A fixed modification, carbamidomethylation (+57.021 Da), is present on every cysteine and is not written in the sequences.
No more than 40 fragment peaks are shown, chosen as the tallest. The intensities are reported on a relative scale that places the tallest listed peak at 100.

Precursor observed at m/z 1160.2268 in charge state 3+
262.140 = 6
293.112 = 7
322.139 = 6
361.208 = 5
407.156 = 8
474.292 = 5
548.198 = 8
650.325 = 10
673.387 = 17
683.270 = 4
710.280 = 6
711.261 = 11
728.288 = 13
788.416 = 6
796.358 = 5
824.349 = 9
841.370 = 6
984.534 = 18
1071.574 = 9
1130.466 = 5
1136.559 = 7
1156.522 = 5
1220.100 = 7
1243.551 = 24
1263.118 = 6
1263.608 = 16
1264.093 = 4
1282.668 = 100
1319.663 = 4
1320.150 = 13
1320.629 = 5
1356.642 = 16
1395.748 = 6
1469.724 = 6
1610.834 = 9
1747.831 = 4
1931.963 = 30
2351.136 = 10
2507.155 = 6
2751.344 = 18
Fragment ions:
- 262.140: y2 +DK
- 361.208: y3 +V
- 474.292: y4 +L
- 673.387: y6 +AQ
- 788.416: y7 +D
- 984.534: y9 +PV
- 1071.574: y10 +S
- 1282.668: y12 +PN
- 1395.748: y13 +I
- 1610.834: y15 +SQ
- 1931.963: y18 +PSH
- 2351.136: y23
- 1263.118: y25++ +SS
- 1319.663: y26++ +L
- 2751.344: y27 +L
- 322.139: b3 +SAY
- 728.288: b6 +ENY
- 841.370: b7 +L
- 548.198: b5-NH3
- 710.280: b6-H2O
- 711.261: b6-NH3
- 824.349: b7-NH3
- 293.112: int YE
- 407.156: int YEN
- 650.325: int PSHSQI
Peptide matches:
1. SAYENYLLSSSSSSAPSHSQIPNSPVDAQLVDK: secure
Chemical formula: C149H232N40O56
Share of listed intensity explained: 73%
Backbone bonds with an ion: 16 of 32
Source protein: Uncharacterized protein (SMACR_02451, A0A8S8ZND1)
Position in protein: 75-107
Organism: Sordaria macrospora
Stretches of unproven order: S1-Y3, E4-Y6, S11-A15, P16-H18, S19-Q20, P22-N23, P25-V26, A28-Q29, D32-K33

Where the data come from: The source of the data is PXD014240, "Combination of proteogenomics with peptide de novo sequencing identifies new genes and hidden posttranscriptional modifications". Derived from Sordaria macrospora. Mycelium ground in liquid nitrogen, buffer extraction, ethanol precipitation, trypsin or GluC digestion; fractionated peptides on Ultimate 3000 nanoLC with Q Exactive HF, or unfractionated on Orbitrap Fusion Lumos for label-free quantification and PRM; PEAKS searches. Sample details: strain: R19027 (wild type); genotype: wild type; genome: PRJNA391581; material: mycelium; time: 7 days; medium: BMM liquid medium; method: trypsin digestion, pH 8. Protein digestion was performed with trypsin.